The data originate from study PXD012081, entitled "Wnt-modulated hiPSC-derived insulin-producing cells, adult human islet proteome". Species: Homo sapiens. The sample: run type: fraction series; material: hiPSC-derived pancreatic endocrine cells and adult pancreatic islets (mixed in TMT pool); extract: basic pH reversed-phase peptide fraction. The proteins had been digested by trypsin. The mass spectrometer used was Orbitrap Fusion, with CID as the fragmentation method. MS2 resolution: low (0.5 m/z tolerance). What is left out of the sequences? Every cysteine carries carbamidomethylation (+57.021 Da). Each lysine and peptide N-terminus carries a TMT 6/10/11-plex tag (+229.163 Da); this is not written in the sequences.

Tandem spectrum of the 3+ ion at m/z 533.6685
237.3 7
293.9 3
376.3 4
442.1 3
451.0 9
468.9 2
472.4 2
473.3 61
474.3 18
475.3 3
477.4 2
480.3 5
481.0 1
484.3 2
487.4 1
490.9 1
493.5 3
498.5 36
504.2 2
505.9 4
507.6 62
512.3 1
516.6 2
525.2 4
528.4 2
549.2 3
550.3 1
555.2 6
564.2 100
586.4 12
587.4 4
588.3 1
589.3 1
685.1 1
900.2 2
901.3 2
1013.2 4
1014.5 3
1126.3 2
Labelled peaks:
564.2 y8^2 or b8^2
507.6 b7^2
473.3 y2
498.5 b7-H2O^2
474.3 y2+i
586.4 y3
451.0 b6^2
587.4 y3+i
376.3 y1
293.9 y3^2
Call: QDVINTLLPK, almost certain
Modifications: only the fixed ones
Calculated monoisotopic mass: 1597.9809 Da
Error: +1.7 ppm
Share of listed intensity explained: 81%
Backbone bonds with an ion: 4 of 9
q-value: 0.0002
From protein: TATA-binding protein-associated factor 172 (BTAF1, O14981)
Position in protein: 421-430
Stretches of unproven order: Q1-T6